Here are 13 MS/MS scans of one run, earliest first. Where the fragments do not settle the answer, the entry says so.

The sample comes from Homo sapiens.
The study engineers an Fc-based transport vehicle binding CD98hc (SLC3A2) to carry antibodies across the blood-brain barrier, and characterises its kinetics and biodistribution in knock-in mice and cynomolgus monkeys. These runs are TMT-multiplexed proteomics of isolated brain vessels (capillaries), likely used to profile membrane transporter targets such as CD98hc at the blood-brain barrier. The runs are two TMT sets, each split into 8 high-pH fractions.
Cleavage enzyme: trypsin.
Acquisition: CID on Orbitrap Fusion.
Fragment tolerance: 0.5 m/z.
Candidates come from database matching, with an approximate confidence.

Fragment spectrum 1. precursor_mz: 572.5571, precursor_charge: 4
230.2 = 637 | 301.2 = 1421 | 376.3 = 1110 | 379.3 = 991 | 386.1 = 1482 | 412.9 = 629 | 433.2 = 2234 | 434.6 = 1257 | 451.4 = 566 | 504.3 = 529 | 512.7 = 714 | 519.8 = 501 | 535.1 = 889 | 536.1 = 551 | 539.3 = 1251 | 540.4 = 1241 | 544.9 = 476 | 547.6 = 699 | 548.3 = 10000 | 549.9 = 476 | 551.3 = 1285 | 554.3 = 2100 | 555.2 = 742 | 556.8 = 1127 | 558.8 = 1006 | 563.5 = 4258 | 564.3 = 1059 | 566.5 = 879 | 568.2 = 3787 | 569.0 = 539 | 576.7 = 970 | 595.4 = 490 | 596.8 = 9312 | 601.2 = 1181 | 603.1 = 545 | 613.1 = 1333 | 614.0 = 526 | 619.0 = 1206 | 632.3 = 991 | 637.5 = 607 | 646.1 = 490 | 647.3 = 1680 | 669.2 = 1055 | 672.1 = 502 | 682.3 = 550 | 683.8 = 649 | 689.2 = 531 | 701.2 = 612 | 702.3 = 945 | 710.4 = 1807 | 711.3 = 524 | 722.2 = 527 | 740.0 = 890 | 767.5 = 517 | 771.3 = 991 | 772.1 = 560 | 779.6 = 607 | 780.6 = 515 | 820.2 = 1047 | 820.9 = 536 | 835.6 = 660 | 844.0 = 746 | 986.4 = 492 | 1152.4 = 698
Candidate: [+229.1629]-VGP[+15.9949]P[+15.9949]GPSGNAGPP[+15.9949]GPP[+15.9949]GPAGK[+229.1629] - 65% / [+229.1629]-VGPP[+15.9949]GP[+15.9949]SGNAGPP[+15.9949]GPP[+15.9949]GPAGK[+229.1629] - 5%
The peaks do not settle the modification site.
Peaks accounted for for the leading candidate: 376.3 y1, 433.2 y2, 504.3 y3, 601.2 y4, 771.3 y6, 434.6 y7²⁺, 519.8 y9²⁺, 596.8 y11²⁺, 632.3 y12²⁺, 689.2 y13²⁺, 386.1 b2, 669.2 b5, 548.3 b10²⁺, 1152.4 b11, 576.7 b11²⁺, 710.4 b14²⁺, 844.0 b17²⁺, 539.3 b10-H2O²⁺, 701.2 b14-H2O²⁺, 301.2 y4²⁺ or a1

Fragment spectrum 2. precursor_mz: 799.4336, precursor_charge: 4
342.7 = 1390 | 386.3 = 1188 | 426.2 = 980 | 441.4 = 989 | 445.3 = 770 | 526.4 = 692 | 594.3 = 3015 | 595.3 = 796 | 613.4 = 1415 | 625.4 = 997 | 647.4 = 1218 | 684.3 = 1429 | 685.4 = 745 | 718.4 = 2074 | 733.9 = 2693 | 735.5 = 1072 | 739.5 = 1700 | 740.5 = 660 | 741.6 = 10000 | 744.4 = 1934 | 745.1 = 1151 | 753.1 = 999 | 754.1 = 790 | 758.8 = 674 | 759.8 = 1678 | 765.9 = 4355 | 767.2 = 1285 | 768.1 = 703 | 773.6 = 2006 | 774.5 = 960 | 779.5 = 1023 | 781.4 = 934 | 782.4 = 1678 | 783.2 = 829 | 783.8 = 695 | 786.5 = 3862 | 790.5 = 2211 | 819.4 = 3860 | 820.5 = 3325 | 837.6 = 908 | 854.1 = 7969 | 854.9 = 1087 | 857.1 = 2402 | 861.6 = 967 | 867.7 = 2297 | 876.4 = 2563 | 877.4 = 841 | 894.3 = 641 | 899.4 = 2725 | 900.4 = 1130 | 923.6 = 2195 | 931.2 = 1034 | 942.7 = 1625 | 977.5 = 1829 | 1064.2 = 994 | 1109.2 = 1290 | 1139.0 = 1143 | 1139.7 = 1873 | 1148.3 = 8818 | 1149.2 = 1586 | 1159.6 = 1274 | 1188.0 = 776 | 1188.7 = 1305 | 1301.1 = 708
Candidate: [+229.1629]-GSAPAASQPAGK[+229.1629]PQPGPSTATGPQPAGPPR selected as M+1 - 99%
Molecular formula: C133[13C]8H227N39[15N]2O43
Calculated monoisotopic mass: 3192.7046 Da
Cleavages seen: 13 of 29
Peaks accounted for: 426.2 y4, 594.3 y6, 819.4 y8, 876.4 y9, 977.5 y10, 744.4 y16²⁺, 857.1 y18²⁺, 1064.2 y20²⁺, 1148.3 y22²⁺, 765.9 y22³⁺, 837.6 y24³⁺, 445.3 b3, 613.4 b5, 684.3 b6, 899.4 b8, 741.6 b12²⁺, 854.1 b14²⁺, 931.2 b16²⁺, 1109.2 b20²⁺, 1159.6 b21²⁺, 1188.0 b22²⁺, 1301.1 b24²⁺, 735.5 y16-H2O²⁺, 685.4 b6 13C, 877.4 y9 13C, 900.4 b8 13C

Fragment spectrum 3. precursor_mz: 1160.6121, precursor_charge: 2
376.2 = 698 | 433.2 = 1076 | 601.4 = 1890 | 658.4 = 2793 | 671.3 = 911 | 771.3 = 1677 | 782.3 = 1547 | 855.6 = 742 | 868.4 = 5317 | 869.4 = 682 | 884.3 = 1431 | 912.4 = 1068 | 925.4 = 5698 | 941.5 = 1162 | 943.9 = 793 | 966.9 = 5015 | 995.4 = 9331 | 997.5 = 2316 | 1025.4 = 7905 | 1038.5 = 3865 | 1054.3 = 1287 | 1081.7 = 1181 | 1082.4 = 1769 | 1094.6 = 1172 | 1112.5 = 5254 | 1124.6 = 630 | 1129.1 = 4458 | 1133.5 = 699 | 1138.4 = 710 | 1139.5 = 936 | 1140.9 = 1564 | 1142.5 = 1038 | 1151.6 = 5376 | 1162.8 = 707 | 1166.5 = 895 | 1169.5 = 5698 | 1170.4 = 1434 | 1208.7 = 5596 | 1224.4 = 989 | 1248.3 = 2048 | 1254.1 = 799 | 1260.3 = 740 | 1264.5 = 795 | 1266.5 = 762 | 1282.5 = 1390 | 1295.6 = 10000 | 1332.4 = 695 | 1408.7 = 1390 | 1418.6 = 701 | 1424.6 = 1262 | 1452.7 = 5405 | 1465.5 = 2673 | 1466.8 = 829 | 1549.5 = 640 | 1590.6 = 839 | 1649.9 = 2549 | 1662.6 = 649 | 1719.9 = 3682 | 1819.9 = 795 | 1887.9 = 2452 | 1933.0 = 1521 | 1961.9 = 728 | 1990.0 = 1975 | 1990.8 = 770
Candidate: [+229.1629]-TGP[+15.9949]P[+15.9949]GPSGISGP[+15.9949]P[+15.9949]GPP[+15.9949]GPAGK[+229.1629] - 70%
Peaks accounted for: 376.2 y1, 433.2 y2, 601.4 y4, 658.4 y5, 771.3 y6, 868.4 y7, 925.4 y8, 1038.5 y9, 1208.7 y11, 1295.6 y12, 1408.7 y13, 1649.9 y16, 1819.9 y18, 1933.0 y19, 966.9 y19²⁺, 1990.0 y20, 995.4 y20²⁺, 671.3 b5, 912.4 b8, 1025.4 b9, 1112.5 b10, 1169.5 b11, 1282.5 b12, 1452.7 b14, 1719.9 b17, 1887.9 b19, 1133.5 y10-H2O, 1094.6 b10-H2O, 1264.5 b12-H2O, 884.3 a8, 997.5 a9, 1424.6 a14, 869.4 y7 13C, 1170.4 b11 13C, 1990.8 y20 13C

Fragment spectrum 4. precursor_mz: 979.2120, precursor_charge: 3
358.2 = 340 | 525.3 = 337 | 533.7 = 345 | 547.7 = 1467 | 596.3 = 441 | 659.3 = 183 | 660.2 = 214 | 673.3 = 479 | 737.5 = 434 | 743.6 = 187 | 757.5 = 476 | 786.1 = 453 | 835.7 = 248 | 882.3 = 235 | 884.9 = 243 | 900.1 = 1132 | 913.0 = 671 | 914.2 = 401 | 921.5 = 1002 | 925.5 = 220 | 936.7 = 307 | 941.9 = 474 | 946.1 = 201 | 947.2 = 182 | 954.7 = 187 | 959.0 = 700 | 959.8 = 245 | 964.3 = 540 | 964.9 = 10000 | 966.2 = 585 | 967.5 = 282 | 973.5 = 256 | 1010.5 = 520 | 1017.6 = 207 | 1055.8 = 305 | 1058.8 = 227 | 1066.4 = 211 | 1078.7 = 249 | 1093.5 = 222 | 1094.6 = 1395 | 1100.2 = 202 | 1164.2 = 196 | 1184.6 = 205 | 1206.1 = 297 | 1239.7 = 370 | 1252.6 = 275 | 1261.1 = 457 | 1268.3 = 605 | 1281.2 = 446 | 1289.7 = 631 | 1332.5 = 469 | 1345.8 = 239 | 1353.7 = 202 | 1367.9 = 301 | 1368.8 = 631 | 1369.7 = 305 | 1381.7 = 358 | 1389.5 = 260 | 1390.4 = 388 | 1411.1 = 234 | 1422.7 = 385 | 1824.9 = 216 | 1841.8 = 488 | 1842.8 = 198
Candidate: [+229.1629]-QGPPQK[+229.1629]PPGPAGPTR[+0.9840]QASQAGPVPR - 85%
Molecular formula: C123[13C]8H213N37[15N]2O37
Calculated monoisotopic mass: 2934.6194 Da
Cleavages seen: 12 of 24
Peaks accounted for: 525.3 y5, 596.3 y6, 882.3 y9, 1010.5 y10, 1422.7 y14, 1841.8 y19, 921.5 y19²⁺, 1100.2 y20²⁺, 1261.1 y23²⁺, 1289.7 y24²⁺, 358.2 b1, 1094.6 b6, 547.7 b6²⁺, 1345.8 b9, 673.3 b9²⁺, 757.5 b11²⁺, 786.1 b12²⁺, 884.9 b14²⁺, 1206.1 b20²⁺, 1842.8 y19 13C

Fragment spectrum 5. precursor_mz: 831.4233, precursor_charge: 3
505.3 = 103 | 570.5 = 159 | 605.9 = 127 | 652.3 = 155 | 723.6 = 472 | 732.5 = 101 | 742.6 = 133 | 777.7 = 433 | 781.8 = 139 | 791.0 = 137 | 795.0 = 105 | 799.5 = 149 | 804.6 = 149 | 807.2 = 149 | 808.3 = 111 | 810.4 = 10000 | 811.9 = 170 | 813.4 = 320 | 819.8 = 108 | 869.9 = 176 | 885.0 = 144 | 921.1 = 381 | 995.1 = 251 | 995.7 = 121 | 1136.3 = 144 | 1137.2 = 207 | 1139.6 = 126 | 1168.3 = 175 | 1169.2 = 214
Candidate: [+229.1629]-M[+15.9949]QFPMEMAAAP[+15.9949]GRP[+15.9949]GPP[+15.9949]GK[+229.1629] - 30%
Peaks accounted for: 813.4 y6, 921.1 y16²⁺

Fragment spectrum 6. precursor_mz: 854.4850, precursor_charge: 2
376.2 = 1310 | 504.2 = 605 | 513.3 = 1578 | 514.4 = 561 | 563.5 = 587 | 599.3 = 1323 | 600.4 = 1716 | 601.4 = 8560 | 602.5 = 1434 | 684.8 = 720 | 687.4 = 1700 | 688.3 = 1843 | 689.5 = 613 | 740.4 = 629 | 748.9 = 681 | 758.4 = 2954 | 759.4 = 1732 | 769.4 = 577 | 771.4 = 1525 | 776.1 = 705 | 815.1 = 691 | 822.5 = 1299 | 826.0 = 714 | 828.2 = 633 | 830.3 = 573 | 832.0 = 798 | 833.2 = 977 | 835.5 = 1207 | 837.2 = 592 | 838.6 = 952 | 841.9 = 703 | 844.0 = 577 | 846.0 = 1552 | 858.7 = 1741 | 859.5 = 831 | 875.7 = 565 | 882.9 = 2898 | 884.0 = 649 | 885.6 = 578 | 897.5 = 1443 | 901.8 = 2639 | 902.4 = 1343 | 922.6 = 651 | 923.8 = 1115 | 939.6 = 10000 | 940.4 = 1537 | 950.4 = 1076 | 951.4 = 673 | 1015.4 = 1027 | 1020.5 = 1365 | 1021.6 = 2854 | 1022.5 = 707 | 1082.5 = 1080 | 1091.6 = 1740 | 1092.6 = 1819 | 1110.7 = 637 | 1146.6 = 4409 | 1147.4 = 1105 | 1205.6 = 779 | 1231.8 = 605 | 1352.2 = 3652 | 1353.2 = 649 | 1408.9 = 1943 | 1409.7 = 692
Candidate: VIQYLAYVASSHK[+229.1629] - 99%
Molecular formula: C77[13C]4H127N18[15N]O21
Calculated monoisotopic mass: 1706.9558 Da
Cleavages seen: 7 of 12
Peaks accounted for: 376.2 y1, 513.3 y2, 687.4 y4, 758.4 y5, 1020.5 y7, 1091.6 y8, 504.2 b4, 688.3 b6, 950.4 b8, 1021.6 b9, 740.4 y5-H2O, 599.3 b5-H2O, 922.6 a8, 600.4 y3 or b5-NH3, 514.4 y2 13C, 689.5 b6 13C, 759.4 y5 13C, 951.4 b8 13C, 1022.5 b9 13C

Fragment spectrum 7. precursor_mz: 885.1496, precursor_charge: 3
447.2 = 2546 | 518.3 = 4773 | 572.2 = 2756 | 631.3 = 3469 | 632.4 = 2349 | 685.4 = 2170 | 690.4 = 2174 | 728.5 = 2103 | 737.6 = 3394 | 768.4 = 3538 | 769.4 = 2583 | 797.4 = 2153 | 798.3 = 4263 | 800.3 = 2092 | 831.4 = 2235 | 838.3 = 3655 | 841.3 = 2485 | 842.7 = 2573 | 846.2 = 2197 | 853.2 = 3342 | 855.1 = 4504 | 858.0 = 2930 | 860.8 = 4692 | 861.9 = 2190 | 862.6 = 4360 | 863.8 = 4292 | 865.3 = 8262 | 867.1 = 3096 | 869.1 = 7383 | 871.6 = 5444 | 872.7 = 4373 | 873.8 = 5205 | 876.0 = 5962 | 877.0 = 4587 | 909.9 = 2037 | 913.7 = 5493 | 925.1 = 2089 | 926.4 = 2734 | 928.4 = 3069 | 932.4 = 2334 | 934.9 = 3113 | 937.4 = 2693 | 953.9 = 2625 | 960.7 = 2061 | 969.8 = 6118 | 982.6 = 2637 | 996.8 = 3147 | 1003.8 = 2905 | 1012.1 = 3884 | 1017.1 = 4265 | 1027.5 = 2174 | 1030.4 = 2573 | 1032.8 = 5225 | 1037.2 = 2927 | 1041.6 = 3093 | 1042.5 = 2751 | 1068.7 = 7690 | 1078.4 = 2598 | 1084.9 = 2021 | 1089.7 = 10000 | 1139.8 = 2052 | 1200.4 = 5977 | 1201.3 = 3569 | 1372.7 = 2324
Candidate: [+229.1629]-GGIDINTC[+57.0215]NQN[+0.9840]GLNALHLAAK[+229.1629] - 40% / [+229.1629]-GGIDIN[+0.9840]TC[+57.0215]NQNGLNALHLAAK[+229.1629] - 20% / [+229.1629]-GGIDINTC[+57.0215]NQ[+0.9840]NGLNALHLAAK[+229.1629] - 10% / [+229.1629]-GGIDINTC[+57.0215]NQNGLN[+0.9840]ALHLAAK[+229.1629] - 10%
The peaks do not settle the modification site.
Peaks accounted for for the leading candidate: 447.2 y2, 518.3 y3, 631.3 y4, 768.4 y5, 797.4 y13²⁺, 928.4 y15²⁺, 1041.6 y17²⁺, 572.2 b4, 685.4 b5, 737.6 b12²⁺, 1012.1 b17²⁺, 1068.7 b18²⁺, 1139.8 b20²⁺

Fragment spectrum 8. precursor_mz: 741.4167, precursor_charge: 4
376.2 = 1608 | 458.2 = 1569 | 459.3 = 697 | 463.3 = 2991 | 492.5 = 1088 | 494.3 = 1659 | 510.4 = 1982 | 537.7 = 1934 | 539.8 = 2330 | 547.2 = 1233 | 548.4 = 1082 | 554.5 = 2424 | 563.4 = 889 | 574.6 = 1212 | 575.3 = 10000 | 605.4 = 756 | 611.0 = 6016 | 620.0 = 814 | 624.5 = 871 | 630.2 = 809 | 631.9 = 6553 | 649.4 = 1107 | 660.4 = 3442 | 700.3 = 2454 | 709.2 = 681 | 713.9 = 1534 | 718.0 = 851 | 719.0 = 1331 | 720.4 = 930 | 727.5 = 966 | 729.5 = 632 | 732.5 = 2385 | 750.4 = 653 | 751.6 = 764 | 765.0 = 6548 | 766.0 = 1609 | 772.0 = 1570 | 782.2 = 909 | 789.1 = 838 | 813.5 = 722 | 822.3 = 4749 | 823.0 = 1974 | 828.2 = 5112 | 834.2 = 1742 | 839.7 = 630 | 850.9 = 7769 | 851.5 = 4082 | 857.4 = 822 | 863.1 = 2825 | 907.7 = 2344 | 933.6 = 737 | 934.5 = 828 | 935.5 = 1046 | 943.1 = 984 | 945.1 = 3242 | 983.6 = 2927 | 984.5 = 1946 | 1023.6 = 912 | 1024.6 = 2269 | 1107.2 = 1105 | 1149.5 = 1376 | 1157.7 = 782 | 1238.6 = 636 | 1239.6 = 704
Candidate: [+229.1629]-AVEFEC[+57.0215]LALGDPK[+229.1629]PQVTWSK[+229.1629] - 99%
Molecular formula: C127[13C]12H219N28[15N]3O37S
Calculated monoisotopic mass: 2961.6243 Da
Cleavages seen: 11 of 19
Peaks accounted for: 376.2 y1, 463.3 y2, 649.4 y3, 750.4 y4, 765.0 y9²⁺, 822.3 y10²⁺, 850.9 y11²⁺, 907.7 y12²⁺, 605.4 y12³⁺, 943.1 y13²⁺, 720.4 y15³⁺, 1149.5 b8, 575.3 b8²⁺, 631.9 b9²⁺, 660.4 b10²⁺, 718.0 b11²⁺, 945.1 b13²⁺, 1107.2 b16²⁺, 1157.7 b17²⁺, 732.5 y4-H2O, 813.5 y10-H2O²⁺

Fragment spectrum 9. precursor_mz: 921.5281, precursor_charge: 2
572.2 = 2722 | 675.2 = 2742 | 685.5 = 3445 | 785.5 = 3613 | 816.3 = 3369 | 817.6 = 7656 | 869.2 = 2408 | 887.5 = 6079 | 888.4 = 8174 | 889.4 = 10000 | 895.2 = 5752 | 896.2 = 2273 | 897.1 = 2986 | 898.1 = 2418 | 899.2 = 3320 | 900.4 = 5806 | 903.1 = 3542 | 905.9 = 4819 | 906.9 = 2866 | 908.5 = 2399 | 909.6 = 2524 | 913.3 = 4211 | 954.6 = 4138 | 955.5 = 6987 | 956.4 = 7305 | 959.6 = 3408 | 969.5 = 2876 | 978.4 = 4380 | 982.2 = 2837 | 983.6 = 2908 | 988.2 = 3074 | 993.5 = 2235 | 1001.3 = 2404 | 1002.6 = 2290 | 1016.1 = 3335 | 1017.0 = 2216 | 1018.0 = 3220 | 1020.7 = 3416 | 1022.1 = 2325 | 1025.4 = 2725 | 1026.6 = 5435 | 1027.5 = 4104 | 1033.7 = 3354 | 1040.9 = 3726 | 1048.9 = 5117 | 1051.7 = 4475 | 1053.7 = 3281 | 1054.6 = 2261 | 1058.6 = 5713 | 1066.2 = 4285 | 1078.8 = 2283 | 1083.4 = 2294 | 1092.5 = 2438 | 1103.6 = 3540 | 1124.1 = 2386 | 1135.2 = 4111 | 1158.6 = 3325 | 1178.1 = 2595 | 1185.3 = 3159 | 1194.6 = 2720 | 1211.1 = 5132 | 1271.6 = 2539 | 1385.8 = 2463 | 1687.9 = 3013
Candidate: unidentified

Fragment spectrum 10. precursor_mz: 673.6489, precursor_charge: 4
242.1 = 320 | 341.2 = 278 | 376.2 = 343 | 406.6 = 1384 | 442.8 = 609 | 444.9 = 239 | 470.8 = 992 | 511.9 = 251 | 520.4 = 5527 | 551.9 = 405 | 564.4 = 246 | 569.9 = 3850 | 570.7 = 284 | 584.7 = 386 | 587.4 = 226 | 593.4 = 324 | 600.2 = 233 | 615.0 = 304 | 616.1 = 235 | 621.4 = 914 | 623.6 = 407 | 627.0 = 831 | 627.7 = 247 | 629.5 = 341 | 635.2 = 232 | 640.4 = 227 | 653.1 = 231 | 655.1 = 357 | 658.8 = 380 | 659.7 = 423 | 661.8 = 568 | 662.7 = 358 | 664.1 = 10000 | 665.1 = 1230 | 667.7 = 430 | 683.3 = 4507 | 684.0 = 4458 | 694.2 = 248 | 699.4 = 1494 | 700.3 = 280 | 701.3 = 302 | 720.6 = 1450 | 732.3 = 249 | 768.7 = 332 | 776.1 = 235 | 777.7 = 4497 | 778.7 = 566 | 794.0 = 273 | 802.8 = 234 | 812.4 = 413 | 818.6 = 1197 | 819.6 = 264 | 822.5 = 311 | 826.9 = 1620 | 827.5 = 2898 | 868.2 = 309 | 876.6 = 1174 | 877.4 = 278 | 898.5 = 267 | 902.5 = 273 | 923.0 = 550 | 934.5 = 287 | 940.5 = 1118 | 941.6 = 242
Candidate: [+229.1629]-GQ[+0.9840]PSVLQVVNLPIVERPVC[+57.0215]K[+229.1629] - 90%
Molecular formula: C115[13C]8H209N29[15N]2O33S
Calculated monoisotopic mass: 2690.5559 Da
Cleavages seen: 8 of 19
Peaks accounted for: 376.2 y1, 664.1 y9²⁺, 720.6 y10²⁺, 777.7 y11²⁺, 826.9 y12²⁺, 876.6 y13²⁺, 699.4 b5, 812.4 b6, 470.8 b7²⁺, 520.4 b8²⁺, 569.9 b9²⁺, 627.0 b10²⁺, 683.3 b11²⁺, 940.5 b7 or y14²⁺, 700.3 b5 13C

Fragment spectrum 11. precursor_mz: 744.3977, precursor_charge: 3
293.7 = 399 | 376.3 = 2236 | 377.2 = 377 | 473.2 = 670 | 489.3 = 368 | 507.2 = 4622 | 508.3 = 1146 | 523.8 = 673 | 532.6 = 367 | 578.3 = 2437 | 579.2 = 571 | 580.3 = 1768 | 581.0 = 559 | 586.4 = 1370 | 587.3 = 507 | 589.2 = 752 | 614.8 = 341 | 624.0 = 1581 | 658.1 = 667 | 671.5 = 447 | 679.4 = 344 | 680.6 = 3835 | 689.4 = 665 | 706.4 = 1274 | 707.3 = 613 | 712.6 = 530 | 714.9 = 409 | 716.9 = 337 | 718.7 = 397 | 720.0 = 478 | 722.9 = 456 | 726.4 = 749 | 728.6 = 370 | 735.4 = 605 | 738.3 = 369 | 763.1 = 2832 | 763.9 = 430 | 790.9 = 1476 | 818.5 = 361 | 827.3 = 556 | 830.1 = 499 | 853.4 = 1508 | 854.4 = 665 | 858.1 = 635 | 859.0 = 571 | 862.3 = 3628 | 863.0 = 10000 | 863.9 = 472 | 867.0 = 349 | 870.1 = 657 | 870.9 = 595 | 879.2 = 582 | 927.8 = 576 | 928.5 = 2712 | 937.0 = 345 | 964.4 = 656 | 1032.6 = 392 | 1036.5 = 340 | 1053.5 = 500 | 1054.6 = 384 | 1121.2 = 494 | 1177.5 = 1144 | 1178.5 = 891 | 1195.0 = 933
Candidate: [+229.1629]-DPYTEQTISLFQAMK[+229.1629] selected as M+1 - 65% / [+229.1629]-DPYTEQTISLFQ[+0.9840]AMK[+229.1629] - 20%
Deamidation and a 13C precursor both add about 1 Da.
Peaks accounted for for the leading candidate: 376.3 y1, 507.2 y2, 578.3 y3, 706.4 y4, 853.4 y5, 1053.5 y7, 1177.5 b8, 589.2 b8²⁺, 862.3 b13²⁺, 489.3 y2-H2O, 580.3 b8-H2O²⁺, 624.0 b9-H2O²⁺, 680.6 b10-H2O²⁺, 763.1 y11²⁺ or b11²⁺, 377.2 y1 13C, 508.3 y2 13C, 579.2 y3 13C, 707.3 y4 13C, 854.4 y5 13C, 1054.6 y7 13C, 1178.5 b8 13C

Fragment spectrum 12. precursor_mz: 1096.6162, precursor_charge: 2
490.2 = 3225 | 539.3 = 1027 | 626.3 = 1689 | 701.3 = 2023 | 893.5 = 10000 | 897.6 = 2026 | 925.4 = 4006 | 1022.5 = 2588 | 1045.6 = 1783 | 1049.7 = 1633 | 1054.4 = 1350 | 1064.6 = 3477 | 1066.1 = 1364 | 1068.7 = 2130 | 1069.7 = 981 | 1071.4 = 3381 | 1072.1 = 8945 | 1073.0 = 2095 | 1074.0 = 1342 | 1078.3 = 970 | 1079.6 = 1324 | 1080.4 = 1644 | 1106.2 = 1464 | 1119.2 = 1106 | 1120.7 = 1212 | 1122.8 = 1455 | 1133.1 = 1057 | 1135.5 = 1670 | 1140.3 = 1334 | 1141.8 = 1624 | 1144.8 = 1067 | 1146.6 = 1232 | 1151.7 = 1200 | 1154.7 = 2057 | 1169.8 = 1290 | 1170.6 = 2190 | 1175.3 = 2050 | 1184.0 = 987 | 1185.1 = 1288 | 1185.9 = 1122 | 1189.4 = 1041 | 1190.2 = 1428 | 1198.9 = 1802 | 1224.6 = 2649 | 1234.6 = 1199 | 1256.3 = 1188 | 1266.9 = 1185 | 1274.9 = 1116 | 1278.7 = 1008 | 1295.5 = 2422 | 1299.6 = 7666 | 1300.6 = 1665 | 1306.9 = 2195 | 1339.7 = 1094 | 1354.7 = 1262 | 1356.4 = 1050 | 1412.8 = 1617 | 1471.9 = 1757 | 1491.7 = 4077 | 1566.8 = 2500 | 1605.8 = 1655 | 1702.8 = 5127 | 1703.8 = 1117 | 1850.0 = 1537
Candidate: [+229.1629]-IFPNPVC[+57.0215]LEPGISYK[+229.1629] - 99%
Molecular formula: C97[13C]8H164N20[15N]2O26S
Calculated monoisotopic mass: 2191.2117 Da
Cleavages seen: 10 of 14
Peaks accounted for: 539.3 y2, 626.3 y3, 893.5 y6, 1022.5 y7, 1135.5 y8, 1295.5 y9, 1491.7 y11, 1605.8 y12, 1702.8 y13, 1850.0 y14, 925.4 y14²⁺, 490.2 b2, 701.3 b4, 897.6 b6, 1170.6 b8, 1299.6 b9, 1566.8 b12, 1300.6 b9 13C, 1703.8 y13 13C

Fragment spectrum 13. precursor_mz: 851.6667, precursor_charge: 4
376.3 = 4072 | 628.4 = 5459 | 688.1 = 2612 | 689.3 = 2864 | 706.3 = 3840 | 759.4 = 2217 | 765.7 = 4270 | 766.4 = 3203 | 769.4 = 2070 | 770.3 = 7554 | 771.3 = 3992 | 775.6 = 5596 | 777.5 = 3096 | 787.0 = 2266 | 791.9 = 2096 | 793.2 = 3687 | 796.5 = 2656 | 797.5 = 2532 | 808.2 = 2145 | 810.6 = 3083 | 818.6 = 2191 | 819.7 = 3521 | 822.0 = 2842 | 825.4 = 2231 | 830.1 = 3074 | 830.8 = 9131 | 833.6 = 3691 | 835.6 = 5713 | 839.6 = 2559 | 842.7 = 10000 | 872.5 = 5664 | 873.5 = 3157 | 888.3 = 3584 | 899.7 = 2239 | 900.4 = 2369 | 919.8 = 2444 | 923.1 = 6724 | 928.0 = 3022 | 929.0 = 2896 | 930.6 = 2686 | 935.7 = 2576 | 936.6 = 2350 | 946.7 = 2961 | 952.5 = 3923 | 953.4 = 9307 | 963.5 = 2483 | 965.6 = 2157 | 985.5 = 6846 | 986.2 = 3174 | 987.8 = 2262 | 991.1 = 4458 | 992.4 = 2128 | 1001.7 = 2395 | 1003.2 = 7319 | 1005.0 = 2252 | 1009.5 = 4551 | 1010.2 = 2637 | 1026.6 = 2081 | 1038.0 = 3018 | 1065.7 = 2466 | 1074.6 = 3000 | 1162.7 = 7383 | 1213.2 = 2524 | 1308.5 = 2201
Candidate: [+229.1629]-GP[+15.9949]GGNSAPFQLQMFDIVC[+57.0215]STSWANTDK[+229.1629] selected as M+1 - 40% / [+229.1629]-GPGGNSAPFQLQM[+15.9949]FDIVC[+57.0215]STSWANTDK[+229.1629] selected as M+1 - 15%
The peaks do not settle the modification site.
Peaks accounted for for the leading candidate: 376.3 y1, 706.3 y4, 777.5 y5, 963.5 y6, 628.4 b5, 839.6 b14²⁺, 953.4 b16²⁺, 689.3 y4-NH3, 759.4 y5-H2O, 769.4 b7-NH3